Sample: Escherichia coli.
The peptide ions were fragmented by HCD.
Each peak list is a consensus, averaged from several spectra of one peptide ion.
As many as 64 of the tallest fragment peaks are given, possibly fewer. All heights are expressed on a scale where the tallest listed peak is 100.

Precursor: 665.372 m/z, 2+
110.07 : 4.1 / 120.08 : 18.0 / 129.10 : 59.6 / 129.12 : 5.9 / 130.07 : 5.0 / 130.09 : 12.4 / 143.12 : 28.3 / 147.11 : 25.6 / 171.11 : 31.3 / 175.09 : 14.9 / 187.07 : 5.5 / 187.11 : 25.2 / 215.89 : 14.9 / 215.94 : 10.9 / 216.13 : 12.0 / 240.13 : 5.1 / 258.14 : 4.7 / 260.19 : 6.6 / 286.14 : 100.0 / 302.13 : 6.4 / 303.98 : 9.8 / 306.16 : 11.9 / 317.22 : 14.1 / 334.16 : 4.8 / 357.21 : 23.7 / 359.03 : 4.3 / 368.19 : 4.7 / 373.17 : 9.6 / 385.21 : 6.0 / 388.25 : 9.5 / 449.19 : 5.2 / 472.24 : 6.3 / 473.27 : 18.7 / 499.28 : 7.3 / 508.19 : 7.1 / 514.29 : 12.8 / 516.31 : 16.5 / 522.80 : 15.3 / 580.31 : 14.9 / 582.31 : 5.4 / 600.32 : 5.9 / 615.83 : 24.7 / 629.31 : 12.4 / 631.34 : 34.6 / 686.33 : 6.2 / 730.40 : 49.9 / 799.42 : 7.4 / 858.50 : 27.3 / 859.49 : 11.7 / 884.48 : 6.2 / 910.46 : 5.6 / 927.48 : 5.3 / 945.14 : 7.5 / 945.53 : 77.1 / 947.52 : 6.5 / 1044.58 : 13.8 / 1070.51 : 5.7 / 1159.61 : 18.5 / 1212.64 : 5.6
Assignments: 286.14 (b3), 945.53 (y9), 129.10 (y1-H2O), 730.40 (y7), 631.34 (y6), 171.11 (b2), 143.12 (a2), 858.50 (y8), 147.11 (y1), 187.11 (int VS), 615.83 (y12++), 357.21 (a4), 473.27 (y9++), 1159.61 (y11), 516.31 (y5), 522.80 (y10++), 580.31 (y11++), 317.22 (y3), 1044.58 (y10), 514.29 (y10-NH3++), 130.09 (y1-NH3), 216.13 (int SK), 859.49 (y8 isotope), 373.17 (int ADVS), 388.25 (y4), 499.28 (y5-NH3), 260.19 (y2), 302.13 (int DVS), 472.24 (b5), 385.21 (b4), 600.32 (b6), 1212.64 (y12-H2O), 187.07 (int AD), 582.31 (b6-H2O), 258.14 (a3)
Rank 1: VADVSKVDQAGLK (prob. 99%)
Modifications: none | Molecular formula: C57H100N16O20 | Monoisotopic mass: 1328.7300 Da | Explained intensity: 80% | Backbone bonds with an ion: 12 of 12 | Organism: Escherichia coli | Stretches of unproven order: none